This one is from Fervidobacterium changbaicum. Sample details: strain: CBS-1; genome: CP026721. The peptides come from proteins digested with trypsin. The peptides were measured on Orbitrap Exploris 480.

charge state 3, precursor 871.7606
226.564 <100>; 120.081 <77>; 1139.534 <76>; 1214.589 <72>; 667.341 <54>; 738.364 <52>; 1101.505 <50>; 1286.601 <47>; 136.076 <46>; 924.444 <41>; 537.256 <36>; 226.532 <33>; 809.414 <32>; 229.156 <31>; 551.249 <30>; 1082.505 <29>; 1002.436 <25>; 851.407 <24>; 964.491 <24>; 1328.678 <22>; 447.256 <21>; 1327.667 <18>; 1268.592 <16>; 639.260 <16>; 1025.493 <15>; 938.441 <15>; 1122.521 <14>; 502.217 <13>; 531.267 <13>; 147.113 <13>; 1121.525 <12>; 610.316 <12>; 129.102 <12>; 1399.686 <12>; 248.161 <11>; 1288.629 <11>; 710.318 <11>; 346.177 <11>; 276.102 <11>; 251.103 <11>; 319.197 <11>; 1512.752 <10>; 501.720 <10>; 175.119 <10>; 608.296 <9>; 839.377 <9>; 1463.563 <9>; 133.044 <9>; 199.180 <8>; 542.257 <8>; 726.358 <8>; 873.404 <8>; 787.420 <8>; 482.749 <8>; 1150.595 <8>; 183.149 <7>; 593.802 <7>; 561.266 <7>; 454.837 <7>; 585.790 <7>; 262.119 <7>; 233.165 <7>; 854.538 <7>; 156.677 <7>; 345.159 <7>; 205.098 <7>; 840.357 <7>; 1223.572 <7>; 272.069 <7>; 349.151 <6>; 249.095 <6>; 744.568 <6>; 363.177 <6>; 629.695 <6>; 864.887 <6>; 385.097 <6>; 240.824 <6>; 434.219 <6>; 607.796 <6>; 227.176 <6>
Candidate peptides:
- YSIPHQM(ox)EVLIFGGTDAAGYQATK [high, 99%]
PTMs: oxidation on M7
Theoretical neutral mass: 2612.2581 Da
Error: +0.7 ppm
Intensity explained: 63%
Bond coverage: 18 of 23
Source protein: M42 family peptidase (CBS1_07220, A0AAE5XCM4)
Species: Fervidobacterium changbaicum
Explained peaks:
* 147.113 = y1
* 248.161 = y2
* 319.197 = y3
* 447.256 = y4
* 610.316 = y5
* 667.341 = y6
* 809.414 = y8
* 924.444 = y9
* 1025.493 = y10
* 1082.505 = y11
* 1139.534 = y12
* 1286.601 = y13
* 1399.686 = y14
* 1512.752 = y15
* 251.103 = b2
* 726.358 = b6
* 1002.436 = b8
* 501.720 = b8²⁺
* 1101.505 = b9
* 551.249 = b9²⁺
* 1214.589 = b10
* 607.796 = b10²⁺
* 1327.667 = b11
* 938.441 = b17²⁺
* 129.102 = y1-H2O
* 1121.525 = y12-H2O
* 561.266 = y12-H2O²⁺
* 1268.592 = y13-H2O
* 346.177 = b3-H2O
* 542.257 = b9-H2O²⁺
* 1150.595 = b10-CH4SO
* 199.180 = internal LI-CO
* 205.098 = internal FG
* 227.176 = internal LI
* 262.119 = internal FGG
* 276.102 = internal QM(ox)
* 349.151 = internal GYQ
* 363.177 = internal PHQ
* 639.260 = internal PHQM(ox)E
* 120.081 = imm. F
* 136.076 = imm. Y
* 1122.521 = y12-H2O isotope
* 1328.678 = b11 isotope